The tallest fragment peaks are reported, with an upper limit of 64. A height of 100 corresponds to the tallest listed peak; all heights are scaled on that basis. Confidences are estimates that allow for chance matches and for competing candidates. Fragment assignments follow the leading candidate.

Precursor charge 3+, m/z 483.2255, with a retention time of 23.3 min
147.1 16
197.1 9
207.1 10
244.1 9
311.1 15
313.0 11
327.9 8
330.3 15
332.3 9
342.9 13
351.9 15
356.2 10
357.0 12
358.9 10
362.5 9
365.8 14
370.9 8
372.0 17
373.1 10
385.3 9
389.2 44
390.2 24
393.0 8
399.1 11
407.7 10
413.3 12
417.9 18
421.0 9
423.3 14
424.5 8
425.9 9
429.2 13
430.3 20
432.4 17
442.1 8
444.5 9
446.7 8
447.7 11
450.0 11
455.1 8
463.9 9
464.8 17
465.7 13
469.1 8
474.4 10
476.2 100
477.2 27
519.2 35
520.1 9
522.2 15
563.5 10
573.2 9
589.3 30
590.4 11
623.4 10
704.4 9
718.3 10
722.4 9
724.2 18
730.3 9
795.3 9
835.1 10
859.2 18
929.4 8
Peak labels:
  147.1 y1
  332.3 y3
  389.2 y4
  476.2 y5
  589.3 y6
  718.3 y7
  929.4 y9
  519.2 b4
  730.3 b6
  365.8 b6 2+
  859.2 b7
  430.3 b7 2+
  207.1 a2
  477.2 y5 isotope
  520.1 b4 isotope
  590.4 y6 isotope
Best hit: YAHM(+15.99)PNELSGGQK
Conf.: confident
Modified residues: oxidation on M4
Monoisotopic mass: 1446.6562 Da
Precursor error: -1.0 ppm
Matched intensity: 41%
Cleavages seen: 7 of 12
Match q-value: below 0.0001
Source protein: ABC transporter, ATP-binding protein (HMPREF0389_01563, D6GTX3)
Species: Filifactor alocis

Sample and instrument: Species: Filifactor alocis. Plate-grown cells (FAA, anaerobic, 3 days) suspended in PBS, digested with PreOmics iST kit; nano-LC C18 (EASY-Spray) 110 min gradient, Orbitrap Fusion DDA, HCD ion trap MS/MS; pooled reference sample for Progenesis label-free quantification. Experimental condition: material: cells; medium: fastidious anaerobe agar; time: 3 days; extract: tryptic digest (PreOmics iST). Proteolytic enzyme: trypsin. Fragmentation by HCD; spectra measured on Orbitrap Fusion. Low-resolution MS/MS; allow 0.5 m/z on fragment masses.